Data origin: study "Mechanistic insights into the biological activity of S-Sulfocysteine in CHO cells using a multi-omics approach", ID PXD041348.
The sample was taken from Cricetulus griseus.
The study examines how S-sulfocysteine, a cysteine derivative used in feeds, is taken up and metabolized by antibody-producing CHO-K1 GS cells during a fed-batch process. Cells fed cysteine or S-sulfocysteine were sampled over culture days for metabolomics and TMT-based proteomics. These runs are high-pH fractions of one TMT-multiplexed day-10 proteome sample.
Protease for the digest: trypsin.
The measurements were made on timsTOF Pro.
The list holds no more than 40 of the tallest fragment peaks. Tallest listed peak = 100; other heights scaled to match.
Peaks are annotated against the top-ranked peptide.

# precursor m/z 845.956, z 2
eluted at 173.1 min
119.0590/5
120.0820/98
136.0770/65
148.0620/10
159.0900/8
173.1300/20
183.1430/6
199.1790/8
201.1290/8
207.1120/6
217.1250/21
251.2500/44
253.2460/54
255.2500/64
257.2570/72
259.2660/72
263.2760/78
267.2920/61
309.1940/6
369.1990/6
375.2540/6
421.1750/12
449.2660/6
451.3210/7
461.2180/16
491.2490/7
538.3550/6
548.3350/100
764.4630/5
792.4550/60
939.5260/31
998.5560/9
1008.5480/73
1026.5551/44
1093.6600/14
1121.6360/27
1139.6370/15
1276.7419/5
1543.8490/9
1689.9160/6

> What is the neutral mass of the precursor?
First m/z − 1.00728, then × 2: 1689.897 Da.

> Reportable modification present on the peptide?
Yes. On the peptide: a TMTpro tag on the N-terminus.

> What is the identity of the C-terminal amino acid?
Glutamate (E).

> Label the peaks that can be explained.
148.0620 (y1); 449.2660 (b2); 548.3350 (b3); 792.4550 (b5); 939.5260 (b6); 1026.5551 (b7); 1139.6370 (b8); 1543.8490 (b11); 421.1750 (y3-H2O); 1008.5480 (b7-H2O); 1121.6360 (b8-H2O); 764.4630 (a5); 998.5560 (a7); 120.0820 (imm. F); 136.0770 (imm. Y)

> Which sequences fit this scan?
(tmtpro)-GSVPFFSLLQYE
Confidence: 0.99

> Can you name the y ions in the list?
y1.

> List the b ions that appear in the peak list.
b2, b3, b5, b6, b7, b8 and b11.

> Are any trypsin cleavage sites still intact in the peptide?
Zero missed sites.

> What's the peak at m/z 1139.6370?
The ion b8 accounts for m/z 1139.6370: the first 8 residues (GSVPFFSL), charge 1+.